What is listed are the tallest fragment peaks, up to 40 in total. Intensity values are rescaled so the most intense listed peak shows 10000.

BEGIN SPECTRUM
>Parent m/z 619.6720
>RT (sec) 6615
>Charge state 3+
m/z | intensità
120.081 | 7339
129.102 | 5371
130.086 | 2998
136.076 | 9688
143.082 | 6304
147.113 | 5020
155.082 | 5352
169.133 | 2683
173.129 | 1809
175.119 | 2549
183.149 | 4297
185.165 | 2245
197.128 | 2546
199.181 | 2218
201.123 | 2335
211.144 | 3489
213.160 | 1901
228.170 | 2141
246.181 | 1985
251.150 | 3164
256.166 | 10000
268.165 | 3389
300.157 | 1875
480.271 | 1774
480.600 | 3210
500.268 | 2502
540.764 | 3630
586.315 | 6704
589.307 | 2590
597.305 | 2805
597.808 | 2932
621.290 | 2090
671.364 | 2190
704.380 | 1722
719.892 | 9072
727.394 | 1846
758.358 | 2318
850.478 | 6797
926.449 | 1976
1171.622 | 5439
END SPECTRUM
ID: (carb)-VIYPGLPSHPQHELVK
Match confidence: 99%
Alternative assignments: n/a
Mass error: -0.2 ppm
Explained intensity: 65%
Source protein: Cystathionine gamma-lyase (CTH, P32929)
Observed mass: 1855.994 Da
Order taken from the database: G5-L6, P7-H9, P10-L14
Fragment ions: 129.102: y1-H2O, 130.086: y1-NH3, 136.076: imm(Y), 143.082: b1, 147.113: y1, 155.082: internal PG, 183.149: internal LP-CO, 185.165: internal LV-CO, 211.144: internal LP, 213.160: internal LV, 228.170: a2, 246.181: y2, 256.166: b2, 268.165: internal PGL, 586.315: y10 2+, 589.307: internal PGLPSH, 671.364: y12 2+, 719.892: y13 2+, 850.478: y7, 1171.622: y10

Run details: The sample was obtained from Homo sapiens. The sample: run type: fraction series; strain: HEK293; material: cells; dose: 250 µg peptide; fraction: 06. Protease for the digest: trypsin. MS2 fragmentation method: HCD.